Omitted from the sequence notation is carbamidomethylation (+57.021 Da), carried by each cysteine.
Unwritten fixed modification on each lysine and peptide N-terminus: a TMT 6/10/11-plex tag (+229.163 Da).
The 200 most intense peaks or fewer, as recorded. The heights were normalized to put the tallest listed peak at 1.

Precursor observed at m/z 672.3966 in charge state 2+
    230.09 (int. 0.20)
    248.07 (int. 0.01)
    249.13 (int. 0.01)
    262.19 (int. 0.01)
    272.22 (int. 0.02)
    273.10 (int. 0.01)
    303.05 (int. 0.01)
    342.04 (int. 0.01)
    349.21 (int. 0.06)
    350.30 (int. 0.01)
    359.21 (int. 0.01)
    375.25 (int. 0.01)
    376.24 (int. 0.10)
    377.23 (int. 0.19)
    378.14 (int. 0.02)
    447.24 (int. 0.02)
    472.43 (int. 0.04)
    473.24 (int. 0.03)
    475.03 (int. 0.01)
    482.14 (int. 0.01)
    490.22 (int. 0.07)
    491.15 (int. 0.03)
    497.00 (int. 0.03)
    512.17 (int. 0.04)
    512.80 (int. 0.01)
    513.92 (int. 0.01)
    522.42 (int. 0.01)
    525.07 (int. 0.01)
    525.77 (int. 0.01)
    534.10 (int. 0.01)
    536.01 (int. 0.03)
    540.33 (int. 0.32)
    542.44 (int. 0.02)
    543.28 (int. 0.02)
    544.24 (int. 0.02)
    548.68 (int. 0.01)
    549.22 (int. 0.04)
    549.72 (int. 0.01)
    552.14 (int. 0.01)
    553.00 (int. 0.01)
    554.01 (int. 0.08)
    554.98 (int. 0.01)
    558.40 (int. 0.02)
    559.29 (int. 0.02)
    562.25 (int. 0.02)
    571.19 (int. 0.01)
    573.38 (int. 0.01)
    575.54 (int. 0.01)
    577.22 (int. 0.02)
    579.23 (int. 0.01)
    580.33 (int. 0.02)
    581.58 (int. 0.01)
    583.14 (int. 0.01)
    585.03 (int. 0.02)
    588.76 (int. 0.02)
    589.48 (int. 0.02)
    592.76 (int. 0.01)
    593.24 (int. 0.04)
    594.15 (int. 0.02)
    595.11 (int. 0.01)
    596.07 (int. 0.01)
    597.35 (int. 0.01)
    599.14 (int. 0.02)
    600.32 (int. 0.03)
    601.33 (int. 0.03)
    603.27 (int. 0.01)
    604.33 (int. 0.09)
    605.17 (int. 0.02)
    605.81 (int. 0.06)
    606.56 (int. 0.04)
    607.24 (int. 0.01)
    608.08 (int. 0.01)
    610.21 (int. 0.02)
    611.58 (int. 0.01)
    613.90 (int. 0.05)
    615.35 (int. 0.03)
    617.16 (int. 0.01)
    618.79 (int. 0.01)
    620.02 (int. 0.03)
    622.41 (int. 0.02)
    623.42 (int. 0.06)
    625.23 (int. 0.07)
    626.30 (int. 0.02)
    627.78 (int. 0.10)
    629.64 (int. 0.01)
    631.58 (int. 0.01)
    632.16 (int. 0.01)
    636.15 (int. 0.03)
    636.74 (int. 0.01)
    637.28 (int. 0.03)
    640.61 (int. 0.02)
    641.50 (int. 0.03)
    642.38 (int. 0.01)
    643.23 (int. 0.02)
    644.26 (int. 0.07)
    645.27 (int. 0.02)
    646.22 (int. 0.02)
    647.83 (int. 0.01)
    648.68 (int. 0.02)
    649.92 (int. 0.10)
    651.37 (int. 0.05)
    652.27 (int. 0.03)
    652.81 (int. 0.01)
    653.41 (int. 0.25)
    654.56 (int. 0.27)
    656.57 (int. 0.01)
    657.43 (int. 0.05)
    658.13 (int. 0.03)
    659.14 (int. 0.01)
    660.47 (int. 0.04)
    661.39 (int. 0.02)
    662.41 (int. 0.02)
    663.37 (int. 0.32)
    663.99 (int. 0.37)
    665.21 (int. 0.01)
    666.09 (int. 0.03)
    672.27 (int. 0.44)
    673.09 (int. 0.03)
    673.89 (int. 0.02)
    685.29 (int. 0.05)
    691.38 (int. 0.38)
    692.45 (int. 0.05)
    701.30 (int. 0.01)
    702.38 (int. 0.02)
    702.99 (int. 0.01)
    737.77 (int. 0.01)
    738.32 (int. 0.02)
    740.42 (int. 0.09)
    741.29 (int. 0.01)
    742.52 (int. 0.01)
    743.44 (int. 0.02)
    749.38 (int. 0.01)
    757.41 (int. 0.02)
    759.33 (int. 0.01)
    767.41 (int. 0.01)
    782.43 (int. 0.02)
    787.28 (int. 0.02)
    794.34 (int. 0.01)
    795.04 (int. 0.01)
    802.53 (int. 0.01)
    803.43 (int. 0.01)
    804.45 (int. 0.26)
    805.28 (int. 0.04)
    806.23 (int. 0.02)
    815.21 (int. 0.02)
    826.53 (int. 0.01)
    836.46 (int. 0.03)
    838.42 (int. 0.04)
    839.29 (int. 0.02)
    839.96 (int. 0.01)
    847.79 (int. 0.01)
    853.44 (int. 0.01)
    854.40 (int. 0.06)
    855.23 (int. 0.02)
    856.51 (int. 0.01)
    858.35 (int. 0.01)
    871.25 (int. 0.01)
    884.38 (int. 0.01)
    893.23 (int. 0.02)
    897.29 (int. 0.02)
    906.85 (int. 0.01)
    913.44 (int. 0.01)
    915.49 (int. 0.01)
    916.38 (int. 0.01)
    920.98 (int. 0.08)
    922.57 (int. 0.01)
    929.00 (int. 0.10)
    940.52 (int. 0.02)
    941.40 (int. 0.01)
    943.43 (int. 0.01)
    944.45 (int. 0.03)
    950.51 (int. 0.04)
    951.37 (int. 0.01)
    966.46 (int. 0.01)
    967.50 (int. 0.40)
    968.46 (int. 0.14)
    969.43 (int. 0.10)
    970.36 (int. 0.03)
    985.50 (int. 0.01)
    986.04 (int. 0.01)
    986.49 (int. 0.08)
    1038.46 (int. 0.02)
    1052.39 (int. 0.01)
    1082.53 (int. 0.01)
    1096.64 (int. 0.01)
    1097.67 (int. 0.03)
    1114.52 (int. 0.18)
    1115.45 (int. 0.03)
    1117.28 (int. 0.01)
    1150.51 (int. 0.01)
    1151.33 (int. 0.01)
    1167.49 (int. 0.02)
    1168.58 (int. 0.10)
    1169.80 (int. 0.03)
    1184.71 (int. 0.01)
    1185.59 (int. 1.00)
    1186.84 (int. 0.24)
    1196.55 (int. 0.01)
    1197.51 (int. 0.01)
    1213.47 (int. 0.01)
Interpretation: FYISNNK
ID confidence: 99%
Mods: only the fixed ones
Chemical formula: C57[13C]8H100N12[15N]2O16
Theoretical neutral mass: 1342.7651 Da
Error: +10.1 ppm
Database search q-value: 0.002
Measured neutral mass: 1342.779 Da
Specificity: one end was not made by the enzyme
Residues whose order the peaks leave open: none
Peaks accounted for: 349.21 is a1, 376.24 is y1, 377.23 is b1, 378.14 is b1 13C, 490.22 is y2, 491.15 is y2 13C, 540.33 is b2, 604.33 is y3, 605.17 is y3 13C, 653.41 is b3, 663.37 is p-18(2+), 691.38 is y4, 692.45 is y4 13C, 740.42 is b4, 741.29 is b4 13C, 804.45 is y5, 805.28 is y5 13C, 836.46 is b5-18, 854.40 is b5, 855.23 is b5 13C, 967.50 is y6

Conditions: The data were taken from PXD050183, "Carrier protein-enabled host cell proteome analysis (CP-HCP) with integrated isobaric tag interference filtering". The specimen is from Escherichia coli. The study tests how a high-abundance recombinant protein (BSA) interferes with quantification of E. coli host cell proteins in TMT-multiplexed carrier-proteome experiments. It compares MS2 and MS3 (SPS with real-time search) acquisition methods and introduces an interference detection channel to flag co-isolation and co-fragmentation. Recorded for this sample: strain: DH5-alpha; material: cell lysate digest; medium: LB broth. Peptides were produced with trypsin as the protease. Which instrument and fragmentation? Orbitrap Fusion and CID. Fragment m/z values are accurate only to about 0.5.